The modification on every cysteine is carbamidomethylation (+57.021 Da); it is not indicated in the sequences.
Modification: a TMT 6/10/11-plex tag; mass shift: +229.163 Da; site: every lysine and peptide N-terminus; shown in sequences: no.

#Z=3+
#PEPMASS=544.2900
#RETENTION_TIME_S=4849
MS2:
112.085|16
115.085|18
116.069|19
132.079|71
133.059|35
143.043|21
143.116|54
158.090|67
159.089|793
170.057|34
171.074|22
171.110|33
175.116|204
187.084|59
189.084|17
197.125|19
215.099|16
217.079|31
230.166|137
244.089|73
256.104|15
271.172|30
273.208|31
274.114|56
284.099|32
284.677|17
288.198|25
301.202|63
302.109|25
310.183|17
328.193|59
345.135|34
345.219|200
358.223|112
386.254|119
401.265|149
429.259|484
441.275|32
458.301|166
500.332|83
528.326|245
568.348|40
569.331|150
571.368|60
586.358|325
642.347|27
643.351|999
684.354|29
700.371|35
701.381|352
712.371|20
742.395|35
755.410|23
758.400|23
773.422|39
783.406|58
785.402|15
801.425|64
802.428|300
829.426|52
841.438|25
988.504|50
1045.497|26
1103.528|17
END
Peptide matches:
1. AGAVDWTDQLGLR, high
Modified residues: only the fixed ones
Explained intensity: 85%
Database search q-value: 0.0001
Organism: Mus musculus
Neutral mass: 1629.848 Da
Residues whose order the peaks leave open: none
Fragment annotation: 175.116 -> y1 +R | 288.198 -> y2 +L | 345.219 -> y3 +G | 458.301 -> y4 +L | 586.358 -> y5 +Q | 701.381 -> y6 +D | 802.428 -> y7 +T | 988.504 -> y8 +W | 1103.528 -> y9 +D | 301.202 -> b1 +A | 358.223 -> b2 +G | 429.259 -> b3 +A | 528.326 -> b4 +V | 643.351 -> b5 +D | 829.426 -> b6 +W | 1045.497 -> b8 +TD | 158.090 -> y1-NH3 | 271.172 -> y2-NH3 | 328.193 -> y3-NH3 | 441.275 -> y4-NH3 | 569.331 -> y5-NH3 | 684.354 -> y6-NH3 | 785.402 -> y7-NH3 | 273.208 -> a1 | 401.265 -> a3 | 500.332 -> a4 | 143.116 -> internal AV-CO | 171.110 -> internal AV | 189.084 -> internal TD-CO | 215.099 -> internal VD | 217.079 -> internal TD | 244.089 -> internal DQ | 274.114 -> internal DW-CO | 302.109 -> internal DW | 345.135 -> internal TDQ | 112.085 -> immonium R-NH3 | 159.089 -> immonium W | 230.166 -> tag ion

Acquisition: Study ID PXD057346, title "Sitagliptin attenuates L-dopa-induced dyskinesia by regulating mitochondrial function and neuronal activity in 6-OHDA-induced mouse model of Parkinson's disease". The biological source of the sample is Mus musculus. Recorded for this sample: run type: fraction series; material: striatum; mixed conditions: vehicle + L-dopa and sitagliptin + L-dopa; fraction: fraction 01. Cleaved with trypsin. Which instrument and fragmentation? Orbitrap Exploris 240 and HCD.